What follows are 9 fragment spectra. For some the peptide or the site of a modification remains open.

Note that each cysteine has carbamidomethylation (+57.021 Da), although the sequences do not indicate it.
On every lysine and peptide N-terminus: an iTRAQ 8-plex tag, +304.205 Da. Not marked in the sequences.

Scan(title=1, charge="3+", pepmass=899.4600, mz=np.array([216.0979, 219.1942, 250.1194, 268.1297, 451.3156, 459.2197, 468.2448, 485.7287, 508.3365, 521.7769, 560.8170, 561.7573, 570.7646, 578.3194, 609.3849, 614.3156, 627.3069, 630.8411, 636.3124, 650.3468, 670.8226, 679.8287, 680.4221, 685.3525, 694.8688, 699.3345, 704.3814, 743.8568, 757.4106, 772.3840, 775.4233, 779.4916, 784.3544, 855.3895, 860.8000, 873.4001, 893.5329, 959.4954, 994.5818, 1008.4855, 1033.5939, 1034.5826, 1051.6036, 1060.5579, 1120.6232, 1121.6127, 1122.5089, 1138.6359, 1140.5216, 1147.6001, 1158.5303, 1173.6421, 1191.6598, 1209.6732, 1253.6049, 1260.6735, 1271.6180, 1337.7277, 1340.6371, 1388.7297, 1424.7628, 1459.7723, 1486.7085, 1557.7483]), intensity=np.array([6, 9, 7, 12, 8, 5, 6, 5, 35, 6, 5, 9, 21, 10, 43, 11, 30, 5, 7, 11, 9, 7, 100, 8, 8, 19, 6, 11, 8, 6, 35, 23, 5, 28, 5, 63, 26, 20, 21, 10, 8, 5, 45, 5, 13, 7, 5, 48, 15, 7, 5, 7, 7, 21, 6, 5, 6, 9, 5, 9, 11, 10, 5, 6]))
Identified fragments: nothing assigned
Top hit: unknown

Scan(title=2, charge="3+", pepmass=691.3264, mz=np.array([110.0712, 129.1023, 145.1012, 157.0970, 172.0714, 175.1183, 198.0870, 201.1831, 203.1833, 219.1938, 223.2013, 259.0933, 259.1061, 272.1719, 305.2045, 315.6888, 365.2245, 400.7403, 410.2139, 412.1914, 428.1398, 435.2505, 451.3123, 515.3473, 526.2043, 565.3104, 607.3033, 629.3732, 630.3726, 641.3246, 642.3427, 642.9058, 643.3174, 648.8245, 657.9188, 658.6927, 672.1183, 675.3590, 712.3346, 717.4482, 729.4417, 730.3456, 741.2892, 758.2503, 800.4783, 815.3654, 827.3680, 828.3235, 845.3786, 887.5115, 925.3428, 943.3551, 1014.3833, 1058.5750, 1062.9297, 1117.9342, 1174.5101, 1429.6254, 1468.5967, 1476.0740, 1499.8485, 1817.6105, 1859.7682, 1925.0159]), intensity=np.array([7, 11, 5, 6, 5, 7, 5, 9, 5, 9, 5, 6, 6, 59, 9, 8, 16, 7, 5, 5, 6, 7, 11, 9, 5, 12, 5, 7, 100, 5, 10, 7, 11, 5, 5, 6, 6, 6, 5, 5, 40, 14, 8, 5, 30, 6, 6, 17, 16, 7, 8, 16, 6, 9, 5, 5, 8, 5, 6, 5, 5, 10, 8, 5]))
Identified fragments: 175.12 -> y1+ +R | 272.17 -> y2+ +P | 526.20 -> y4+ +SS(ph) | 741.29 -> y6+ +SQ | 828.32 -> y7+ +S | 943.36 -> y8+ +D | 1014.38 -> y9+ +A | 515.35 -> b2+ +PL | 630.37 -> b3+ +D | 729.44 -> b4+ +V | 800.48 -> b5+ +A | 887.51 -> b6+ +S | 1058.58 -> b8+ +GN | 643.32 -> y6-H3PO4+ | 730.35 -> y7-H3PO4+ | 845.38 -> y8-H3PO4+ | 925.34 -> y8-H2O+ | 1174.51 -> y12-H3PO4+ | 172.07 -> int GN | 259.11 -> int SGN
Top hit: PLDVASGNADSSQSS(ph)PR - good, 90% or PLDVASGNADSSQS(ph)SPR - speculative, 10%
Too few site-determining ions to place the modification firmly.
Formula: C74[13C]7H135N25[15N]O35P
Calculated monoisotopic mass: 2070.9526 Da
Matched intensity: 56%

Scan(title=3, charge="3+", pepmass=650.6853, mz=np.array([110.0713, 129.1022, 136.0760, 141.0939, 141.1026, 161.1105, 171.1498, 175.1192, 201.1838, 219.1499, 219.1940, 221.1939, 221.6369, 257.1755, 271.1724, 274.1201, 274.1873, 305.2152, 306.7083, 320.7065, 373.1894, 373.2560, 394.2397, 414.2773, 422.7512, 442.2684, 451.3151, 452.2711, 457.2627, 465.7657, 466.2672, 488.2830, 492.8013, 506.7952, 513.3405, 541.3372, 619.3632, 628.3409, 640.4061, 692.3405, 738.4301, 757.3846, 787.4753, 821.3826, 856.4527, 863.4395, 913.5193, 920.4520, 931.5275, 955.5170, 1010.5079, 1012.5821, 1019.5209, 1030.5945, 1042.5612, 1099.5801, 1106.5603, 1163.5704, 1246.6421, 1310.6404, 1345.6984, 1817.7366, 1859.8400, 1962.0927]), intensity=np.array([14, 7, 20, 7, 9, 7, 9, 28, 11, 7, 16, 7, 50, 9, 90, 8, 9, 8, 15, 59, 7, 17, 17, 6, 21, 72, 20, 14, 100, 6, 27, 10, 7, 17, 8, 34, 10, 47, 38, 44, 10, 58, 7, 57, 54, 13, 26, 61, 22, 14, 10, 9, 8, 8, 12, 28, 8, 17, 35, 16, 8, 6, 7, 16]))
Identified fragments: 175.12 -> y1+ +R | 274.19 -> y2+ +V | 373.26 -> y3+ +V | 488.28 -> y4+ +D | 692.34 -> y6+ +GM(ox) | 821.38 -> y7+ +E | 920.45 -> y8+ +V | 1019.52 -> y9+ +V | 1106.56 -> y10+ +S | 1163.57 -> y11+ +G | 1310.64 -> y12+ +F | 442.27 -> b1+ +H | 221.64 -> b1++ | 541.34 -> b2+ +V | 271.17 -> b2++ | 640.41 -> b3+ +V | 320.71 -> b3++ | 787.48 -> b4+ +F | 394.24 -> b4++ | 422.75 -> b5++ +G | 931.53 -> b6+ +S | 466.27 -> b6++ | 1030.59 -> b7+ +V | 628.34 -> y6-CH4SO+ | 757.38 -> y7-CH4SO+ | 856.45 -> y8-CH4SO+ | 955.52 -> y9-CH4SO+ | 1042.56 -> y10-CH4SO+ | 1099.58 -> y11-CH4SO+ | 1246.64 -> y12-CH4SO+ | 1345.70 -> y13-CH4SO+ | 913.52 -> b6-H2O+ | 457.26 -> b6-H2O++ | 1012.58 -> b7-H2O+ | 506.80 -> b7-H2O++ | 414.28 -> a1+ | 513.34 -> a2+ | 110.07 -> imm(H) | 305.22 -> whole tag
Top hit: HVVFGSVVEGM(ox)DVVR - firm, 99%
Formula: C79[13C]7H140N23[15N]O25S
Calculated monoisotopic mass: 1949.0347 Da
Matched intensity: 82%

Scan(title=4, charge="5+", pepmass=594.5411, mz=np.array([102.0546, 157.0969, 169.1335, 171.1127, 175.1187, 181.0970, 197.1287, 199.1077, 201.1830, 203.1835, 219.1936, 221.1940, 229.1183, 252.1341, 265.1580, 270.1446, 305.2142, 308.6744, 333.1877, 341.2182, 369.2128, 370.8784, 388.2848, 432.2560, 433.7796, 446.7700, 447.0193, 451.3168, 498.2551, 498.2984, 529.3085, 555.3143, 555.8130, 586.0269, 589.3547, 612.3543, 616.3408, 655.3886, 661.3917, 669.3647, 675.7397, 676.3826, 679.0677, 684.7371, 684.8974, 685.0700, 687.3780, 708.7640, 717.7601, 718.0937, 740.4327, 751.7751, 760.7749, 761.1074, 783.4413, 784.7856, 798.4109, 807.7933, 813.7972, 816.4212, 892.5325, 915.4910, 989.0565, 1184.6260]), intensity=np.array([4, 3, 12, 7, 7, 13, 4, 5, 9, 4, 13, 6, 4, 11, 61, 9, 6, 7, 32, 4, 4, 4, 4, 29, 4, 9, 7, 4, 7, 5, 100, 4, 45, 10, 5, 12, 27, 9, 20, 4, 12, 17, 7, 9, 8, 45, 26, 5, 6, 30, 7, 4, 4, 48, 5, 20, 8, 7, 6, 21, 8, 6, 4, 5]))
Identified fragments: 175.12 -> y1+ +R | 333.19 -> y3+ +AS | 432.26 -> y4+ +V | 529.31 -> y5+ +P | 265.16 -> y5++ | 616.34 -> y6+ +S | 308.67 -> y6++ | 687.38 -> y7+ +A | 816.42 -> y8+ +E | 915.49 -> y9+ +V | 1184.63 -> y12+ +PTA | 433.78 -> b2++ +EK | 498.30 -> b3++ +E | 555.81 -> b4++ +D | 612.35 -> b5++ +L | 676.38 -> b6++ +Q | 892.53 -> b7++ +K | 661.39 -> b9+++ +PT | 685.07 -> b10+++ +A | 718.09 -> b11+++ +V | 761.11 -> b12+++ +E | 784.79 -> b13+++ +A | 813.80 -> b14+++ +S | 669.36 -> y7-H2O+ | 798.41 -> y8-H2O+ | 169.13 -> int PV-CO | 171.11 -> int AV | 181.10 -> int PT-H2O | 197.13 -> int PV | 199.11 -> int PT | 229.12 -> int DL | 252.13 -> int PTA-H2O | 270.14 -> int PTA | 369.21 -> int PTAV | 498.26 -> int PTAVE | 102.05 -> imm(E) | 305.21 -> whole tag
Top hit: EKEDLQKPTAVEASPVASR selected as M+1 - firm, 99%
Formula: C108[13C]21H219N34[15N]3O41
Calculated monoisotopic mass: 2966.6805 Da
Matched intensity: 80%

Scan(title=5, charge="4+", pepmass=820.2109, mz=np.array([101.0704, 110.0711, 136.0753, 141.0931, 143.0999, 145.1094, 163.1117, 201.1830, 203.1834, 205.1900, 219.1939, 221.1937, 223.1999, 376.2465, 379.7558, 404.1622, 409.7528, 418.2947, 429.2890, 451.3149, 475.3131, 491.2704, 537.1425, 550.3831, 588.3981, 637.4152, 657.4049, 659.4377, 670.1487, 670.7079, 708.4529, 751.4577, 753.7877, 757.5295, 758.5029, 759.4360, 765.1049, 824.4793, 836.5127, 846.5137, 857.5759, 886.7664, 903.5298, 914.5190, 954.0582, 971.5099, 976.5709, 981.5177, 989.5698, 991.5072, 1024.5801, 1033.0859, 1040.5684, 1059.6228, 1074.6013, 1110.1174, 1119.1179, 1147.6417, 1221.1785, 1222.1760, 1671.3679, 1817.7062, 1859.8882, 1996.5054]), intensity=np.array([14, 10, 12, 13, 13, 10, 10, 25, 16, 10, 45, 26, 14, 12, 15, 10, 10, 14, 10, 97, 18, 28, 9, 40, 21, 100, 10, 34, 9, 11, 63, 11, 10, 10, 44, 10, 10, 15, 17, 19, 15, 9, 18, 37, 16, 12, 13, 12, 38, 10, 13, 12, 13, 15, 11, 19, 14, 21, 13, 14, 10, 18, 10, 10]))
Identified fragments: 451.31 -> y1+ +K | 550.38 -> y2+ +V | 637.42 -> y3+ +S | 708.45 -> y4+ +A | 836.51 -> y5+ +Q | 1040.57 -> y7+ +GM(ox) | 376.25 -> b1+ +A | 475.31 -> b2+ +V | 588.40 -> b3+ +I | 659.44 -> b4+ +A | 758.50 -> b5+ +V | 857.58 -> b6+ +V | 1059.62 -> b8+ +SD | 903.53 -> b12++ | 954.06 -> b13++ +T | 989.57 -> b14++ +A | 1033.09 -> b15++ +S | 1119.12 -> b17++ +TA | 1147.64 -> b18++ +G | 409.75 -> y5-H2O++ | 976.57 -> y7-CH4SO+ | 1024.58 -> b15-NH3++ | 1074.60 -> b16-H2O++ | 1110.12 -> b17-H2O++ | 404.16 -> int AGM(ox)Q | 101.07 -> imm(Q)
Top hit: AVIAVVSDAQKDTASTAGM(ox)QASVK selected as M+1 - firm, 99%
Formula: C119[13C]21H242N37[15N]3O46S
Calculated monoisotopic mass: 3275.8163 Da
Matched intensity: 56%

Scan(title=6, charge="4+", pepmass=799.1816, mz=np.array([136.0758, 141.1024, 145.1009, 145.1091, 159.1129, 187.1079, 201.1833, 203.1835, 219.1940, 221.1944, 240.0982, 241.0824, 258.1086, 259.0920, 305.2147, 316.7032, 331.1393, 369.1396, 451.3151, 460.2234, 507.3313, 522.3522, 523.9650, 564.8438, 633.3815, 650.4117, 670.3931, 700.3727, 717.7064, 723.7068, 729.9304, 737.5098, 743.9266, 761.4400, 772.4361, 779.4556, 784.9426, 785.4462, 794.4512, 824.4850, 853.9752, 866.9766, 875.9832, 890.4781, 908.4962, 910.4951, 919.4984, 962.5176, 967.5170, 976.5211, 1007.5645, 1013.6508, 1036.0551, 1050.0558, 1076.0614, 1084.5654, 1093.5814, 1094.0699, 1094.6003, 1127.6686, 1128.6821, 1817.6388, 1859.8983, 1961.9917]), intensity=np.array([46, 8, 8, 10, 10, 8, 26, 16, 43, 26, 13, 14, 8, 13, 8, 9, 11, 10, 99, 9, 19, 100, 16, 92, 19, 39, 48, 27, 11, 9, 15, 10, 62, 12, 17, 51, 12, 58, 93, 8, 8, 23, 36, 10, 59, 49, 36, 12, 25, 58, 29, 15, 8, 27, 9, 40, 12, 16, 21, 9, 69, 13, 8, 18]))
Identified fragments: 451.32 -> y1+ +K | 522.35 -> y2+ +A | 650.41 -> y3+ +Q | 779.46 -> y4+ +E | 908.50 -> y5+ +E | 1007.56 -> y6+ +V | 1094.60 -> y7+ +S | 737.51 -> b1+ +K | 1013.65 -> b3+ +YI | 507.33 -> b3++ | 1128.68 -> b4+ +D | 564.84 -> b4++ | 670.39 -> b6++ +PN | 743.93 -> b7++ +F | 794.45 -> b8++ +T | 875.98 -> b9++ +Y | 919.50 -> b10++ +S | 976.52 -> b11++ +N | 1050.06 -> b12++ +F | 1093.58 -> b13++ +S | 633.38 -> y3-NH3+ | 761.44 -> y4-H2O+ | 890.48 -> y5-H2O+ | 785.45 -> b8-H2O++ | 866.98 -> b9-H2O++ | 910.50 -> b10-H2O++ | 967.52 -> b11-H2O++ | 1084.57 -> b13-H2O++ | 159.11 -> int SV-CO | 187.11 -> int SV | 240.10 -> int EQ-H2O | 241.08 -> int EE-H2O | 258.11 -> int EQ | 259.09 -> int EE | 460.22 -> int PNFT | 136.08 -> imm(Y) | 305.21 -> whole tag | 1094.07 -> b13++ iso1
Top hit: KYIDPNFTYSNFSVEEQAK selected as M+1 - firm, 99%
Formula: C125[13C]21H222N33[15N]3O43
Calculated monoisotopic mass: 3191.6907 Da
Matched intensity: 79%

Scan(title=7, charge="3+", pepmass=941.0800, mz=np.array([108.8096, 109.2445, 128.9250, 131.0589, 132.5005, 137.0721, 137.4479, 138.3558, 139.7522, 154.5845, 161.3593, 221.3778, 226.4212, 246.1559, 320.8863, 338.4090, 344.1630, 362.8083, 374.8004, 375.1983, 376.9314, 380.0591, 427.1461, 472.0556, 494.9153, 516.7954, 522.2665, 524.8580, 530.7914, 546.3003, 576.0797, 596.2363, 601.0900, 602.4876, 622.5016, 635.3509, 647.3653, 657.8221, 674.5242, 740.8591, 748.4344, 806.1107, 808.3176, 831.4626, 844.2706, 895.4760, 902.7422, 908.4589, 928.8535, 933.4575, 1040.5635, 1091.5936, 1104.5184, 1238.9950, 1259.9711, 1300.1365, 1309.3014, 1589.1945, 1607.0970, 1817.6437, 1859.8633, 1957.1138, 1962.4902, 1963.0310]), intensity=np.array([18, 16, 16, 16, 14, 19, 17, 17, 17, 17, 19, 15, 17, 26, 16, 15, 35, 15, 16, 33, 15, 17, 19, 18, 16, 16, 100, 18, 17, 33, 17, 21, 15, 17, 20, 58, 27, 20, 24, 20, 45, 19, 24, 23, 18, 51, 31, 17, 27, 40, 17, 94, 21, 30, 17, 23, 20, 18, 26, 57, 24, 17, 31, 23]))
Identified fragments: nothing assigned
Top hit: no confident match

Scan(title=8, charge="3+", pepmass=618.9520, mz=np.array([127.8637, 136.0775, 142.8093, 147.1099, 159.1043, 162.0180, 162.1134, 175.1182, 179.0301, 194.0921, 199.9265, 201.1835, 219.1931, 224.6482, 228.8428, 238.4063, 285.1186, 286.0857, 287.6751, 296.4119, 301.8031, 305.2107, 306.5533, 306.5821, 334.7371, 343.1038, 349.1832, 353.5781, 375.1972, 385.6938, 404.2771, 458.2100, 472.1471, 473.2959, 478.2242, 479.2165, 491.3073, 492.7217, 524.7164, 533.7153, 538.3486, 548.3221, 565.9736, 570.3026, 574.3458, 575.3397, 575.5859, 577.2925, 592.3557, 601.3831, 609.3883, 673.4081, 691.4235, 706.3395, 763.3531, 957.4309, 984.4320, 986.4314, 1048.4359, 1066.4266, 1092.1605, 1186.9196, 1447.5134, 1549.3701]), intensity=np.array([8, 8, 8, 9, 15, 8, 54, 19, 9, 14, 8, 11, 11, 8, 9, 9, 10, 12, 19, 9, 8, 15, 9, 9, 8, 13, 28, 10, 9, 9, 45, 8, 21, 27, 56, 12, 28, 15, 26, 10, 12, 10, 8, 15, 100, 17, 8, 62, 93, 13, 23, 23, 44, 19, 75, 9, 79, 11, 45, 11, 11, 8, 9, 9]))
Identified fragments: 175.12 -> y1+ +R | 349.18 -> y3+ +SS | 478.22 -> y4+ +E | 577.29 -> y5+ +V | 706.34 -> y6+ +E | 763.35 -> y7+ +G | 404.28 -> b1+ +V | 491.31 -> b2+ +S | 592.36 -> b3+ +T | 691.42 -> b4+ +V | 1066.43 -> y10-H3PO4+ | 533.72 -> y10-H3PO4++ | 473.30 -> b2-H2O+ | 574.35 -> b3-H2O+ | 673.41 -> b4-H2O+ | 305.21 -> whole tag | 575.34 -> b3-H2O+ iso1
Top hit: VSTVSS(ph)M(ox)GEVESSR - fair, 65% or VSTVS(ph)SM(ox)GEVESSR - speculative, 35%
Too few site-determining ions to place the modification firmly.

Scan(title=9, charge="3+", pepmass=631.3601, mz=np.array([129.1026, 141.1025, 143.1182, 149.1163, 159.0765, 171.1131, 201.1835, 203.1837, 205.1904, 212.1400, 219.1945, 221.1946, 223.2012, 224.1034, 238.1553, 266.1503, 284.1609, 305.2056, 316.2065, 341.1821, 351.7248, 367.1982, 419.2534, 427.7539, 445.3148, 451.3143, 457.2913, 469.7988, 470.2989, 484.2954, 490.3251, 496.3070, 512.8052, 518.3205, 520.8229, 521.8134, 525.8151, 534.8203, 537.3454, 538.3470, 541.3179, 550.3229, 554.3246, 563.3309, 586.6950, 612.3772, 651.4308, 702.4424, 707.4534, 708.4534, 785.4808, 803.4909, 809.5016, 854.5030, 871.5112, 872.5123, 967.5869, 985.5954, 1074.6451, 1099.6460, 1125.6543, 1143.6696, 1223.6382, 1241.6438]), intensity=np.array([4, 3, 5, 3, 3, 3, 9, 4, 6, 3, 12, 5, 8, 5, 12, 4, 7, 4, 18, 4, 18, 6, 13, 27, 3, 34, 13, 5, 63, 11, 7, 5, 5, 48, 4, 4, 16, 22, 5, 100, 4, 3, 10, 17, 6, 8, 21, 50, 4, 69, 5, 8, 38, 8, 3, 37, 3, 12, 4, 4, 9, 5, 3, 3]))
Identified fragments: 451.31 -> y1+ +K | 538.35 -> y2+ +S | 651.43 -> y3+ +L | 708.45 -> y4+ +G | 809.50 -> y5+ +T | 419.25 -> b1+ +N | 518.32 -> b2+ +V | 702.44 -> b4+ +LA | 803.49 -> b5+ +T | 1241.64 -> b9+ | 496.31 -> y7-H3PO4++ | 785.48 -> b5-H2O+ | 872.51 -> b6-H3PO4+ | 985.60 -> b7-H3PO4+ | 1143.67 -> b9-H3PO4+ | 1223.64 -> b9-H2O+ | 490.33 -> a2+ | 143.12 -> int GL-CO | 159.08 -> int TG | 171.11 -> int GL
Top hit: NVLATS(ph)LTGLSK - firm, 98%
Formula: C66[13C]14H143N20[15N]2O27P
Calculated monoisotopic mass: 1891.0641 Da
Matched intensity: 55%

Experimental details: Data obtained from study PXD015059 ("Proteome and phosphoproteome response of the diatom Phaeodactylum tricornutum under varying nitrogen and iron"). Sample from Phaeodactylum tricornutum. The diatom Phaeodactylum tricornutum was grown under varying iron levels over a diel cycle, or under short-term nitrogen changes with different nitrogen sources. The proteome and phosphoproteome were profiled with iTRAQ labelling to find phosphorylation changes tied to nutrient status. Analysis was carried out on LTQ Orbitrap Velos.